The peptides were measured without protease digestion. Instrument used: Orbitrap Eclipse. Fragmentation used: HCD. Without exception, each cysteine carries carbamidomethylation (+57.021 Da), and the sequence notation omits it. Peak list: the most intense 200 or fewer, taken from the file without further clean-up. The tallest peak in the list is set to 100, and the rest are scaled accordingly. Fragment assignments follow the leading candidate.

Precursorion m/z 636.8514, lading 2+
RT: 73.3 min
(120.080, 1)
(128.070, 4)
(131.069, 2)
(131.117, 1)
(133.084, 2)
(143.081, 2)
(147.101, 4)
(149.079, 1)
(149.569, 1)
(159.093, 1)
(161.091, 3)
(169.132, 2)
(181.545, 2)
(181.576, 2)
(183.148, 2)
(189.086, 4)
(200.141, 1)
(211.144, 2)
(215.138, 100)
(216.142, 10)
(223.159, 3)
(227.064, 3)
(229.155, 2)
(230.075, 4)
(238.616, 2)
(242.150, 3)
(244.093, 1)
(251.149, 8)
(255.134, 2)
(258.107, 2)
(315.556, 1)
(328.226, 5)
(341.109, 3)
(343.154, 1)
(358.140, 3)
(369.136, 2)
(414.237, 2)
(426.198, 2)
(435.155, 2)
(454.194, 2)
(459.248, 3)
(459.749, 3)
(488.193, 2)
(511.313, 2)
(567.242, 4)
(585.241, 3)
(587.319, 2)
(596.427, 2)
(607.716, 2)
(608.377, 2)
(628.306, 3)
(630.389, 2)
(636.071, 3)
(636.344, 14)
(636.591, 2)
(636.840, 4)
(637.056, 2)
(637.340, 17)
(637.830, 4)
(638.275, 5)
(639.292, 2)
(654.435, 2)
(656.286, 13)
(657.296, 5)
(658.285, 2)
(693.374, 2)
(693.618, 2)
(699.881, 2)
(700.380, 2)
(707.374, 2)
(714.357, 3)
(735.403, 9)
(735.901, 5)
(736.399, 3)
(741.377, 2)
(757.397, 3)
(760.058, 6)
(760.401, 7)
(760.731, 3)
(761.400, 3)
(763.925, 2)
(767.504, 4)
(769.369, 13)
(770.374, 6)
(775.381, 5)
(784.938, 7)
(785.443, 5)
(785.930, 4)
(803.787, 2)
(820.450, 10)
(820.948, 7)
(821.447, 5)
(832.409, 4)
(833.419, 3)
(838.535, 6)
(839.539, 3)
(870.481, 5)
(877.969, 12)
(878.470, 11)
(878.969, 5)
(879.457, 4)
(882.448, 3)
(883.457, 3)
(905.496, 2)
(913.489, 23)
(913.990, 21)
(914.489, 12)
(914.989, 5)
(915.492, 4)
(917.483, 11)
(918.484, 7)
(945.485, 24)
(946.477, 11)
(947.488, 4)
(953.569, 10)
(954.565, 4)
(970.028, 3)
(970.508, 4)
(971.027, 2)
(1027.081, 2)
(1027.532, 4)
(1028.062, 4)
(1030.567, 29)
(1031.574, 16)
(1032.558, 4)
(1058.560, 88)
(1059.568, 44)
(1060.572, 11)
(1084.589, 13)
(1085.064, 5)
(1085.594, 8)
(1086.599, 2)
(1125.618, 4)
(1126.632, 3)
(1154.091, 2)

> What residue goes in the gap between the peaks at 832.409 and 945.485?
The distance between the peaks is 113.076, which fits the residue mass of leucine or isoleucine (L/I), 113.084.

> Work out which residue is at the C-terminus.
V, that is, valine.

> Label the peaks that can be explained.
y2 +PV = 215.138, y3 +L = 328.226, y6 +RGL = 654.435, y7 +L = 767.504, y8 +A = 838.535, y9 +D = 953.569, b2 +ST = 189.086, b4 +MD = 435.155, b7 +ALR = 775.381, b8 +G = 832.409, b9 +L = 945.485, b10 +L = 1058.560, a2 = 161.091, a9 = 917.483, a10 = 1030.567, int. LP-CO = 183.148, int. LP = 211.144, y2 isotope = 216.142, b8 isotope = 833.419, y8 isotope = 839.539, a9 isotope = 918.484, y9 isotope = 954.565, a10 isotope = 1031.574, b10 isotope = 1059.568, b10 2nd isotope = 1060.572

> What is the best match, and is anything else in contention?
  STMDALRGLLPV, 99%

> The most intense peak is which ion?
m/z 215.138 represents y2, namely the last 2 residues (PV), charge 1+.

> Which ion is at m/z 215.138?
The identity of the m/z 215.138 peak is y2: the last 2 residues (PV), charge 1+.